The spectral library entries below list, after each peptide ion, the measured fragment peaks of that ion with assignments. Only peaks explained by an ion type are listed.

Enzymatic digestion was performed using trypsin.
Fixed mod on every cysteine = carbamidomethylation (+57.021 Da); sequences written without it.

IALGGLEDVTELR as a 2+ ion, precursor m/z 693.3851
143.118 88 int LG-CO
157.133 325 a2
171.112 116 int LG
175.119 105 y1
185.128 504 b2
215.139 52 int LE-CO
228.134 170 int LGG
243.133 51 int LE
288.202 148 y2
299.171 94 int ALGG
341.217 40 int LGGL
357.176 45 int GGLE
384.259 77 a5
412.254 72 b5
417.246 51 y3
518.292 168 y4
617.359 212 y5
732.386 354 y6
843.422 50 y7-H2O
861.428 466 y7
974.514 165 y8
1031.534 345 y9
1088.555 999 y10
1201.639 351 y11
1272.677 124 y12
ID confidence: 99%